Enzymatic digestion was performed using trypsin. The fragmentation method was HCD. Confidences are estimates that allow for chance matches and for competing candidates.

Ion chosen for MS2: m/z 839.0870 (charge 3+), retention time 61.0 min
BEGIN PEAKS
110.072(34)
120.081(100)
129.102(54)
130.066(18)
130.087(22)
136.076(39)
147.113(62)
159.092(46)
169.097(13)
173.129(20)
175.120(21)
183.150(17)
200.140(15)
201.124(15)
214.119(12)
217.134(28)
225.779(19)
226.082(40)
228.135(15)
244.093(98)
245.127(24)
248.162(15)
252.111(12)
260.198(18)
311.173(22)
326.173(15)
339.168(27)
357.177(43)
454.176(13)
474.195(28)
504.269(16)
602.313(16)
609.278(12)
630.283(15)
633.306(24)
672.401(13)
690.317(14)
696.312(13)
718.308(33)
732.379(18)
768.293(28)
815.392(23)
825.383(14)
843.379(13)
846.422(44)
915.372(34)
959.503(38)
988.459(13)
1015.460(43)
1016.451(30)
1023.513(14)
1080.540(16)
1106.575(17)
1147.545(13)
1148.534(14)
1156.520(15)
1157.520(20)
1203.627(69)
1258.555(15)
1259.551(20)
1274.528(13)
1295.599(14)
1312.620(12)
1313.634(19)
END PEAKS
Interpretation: ENLLSGVNHNSFPFLNVEDEIK, firm, 99%
Modified residues: none
Monoisotopic mass: 2514.2391 Da
Bond coverage: 12 of 21
Neutral mass: 2514.239 Da
Peak labels:
| m/z | ion |
|---|---|
| 110.072 | H immonium |
| 120.081 | F immonium |
| 129.102 | y1-H2O |
| 130.087 | y1-NH3 |
| 147.113 | y1 |
| 173.129 | internal LS-CO |
| 200.140 | internal NL-CO |
| 201.124 | internal LS |
| 214.119 | internal VN |
| 217.134 | internal FP-CO |
| 226.082 | b2-H2O |
| 228.135 | internal NL |
| 244.093 | b2 |
| 245.127 | internal FP |
| 252.111 | internal NH |
| 260.198 | y2 |
| 339.168 | b3-H2O |
| 357.177 | b3 |
| 504.269 | y4 |
| 602.313 | y10++ |
| 633.306 | y5 |
| 732.379 | y6 |
| 846.422 | y7 |
| 959.503 | y8 |
| 1023.513 | y18++ |
| 1106.575 | y9 |
| 1147.545 | b11-H2O |
| 1148.534 | b11-NH3 |
| 1203.627 | y10 |
| 1295.599 | b12-NH3 |
| 1312.620 | b12 |
| 1313.634 | b12 13C |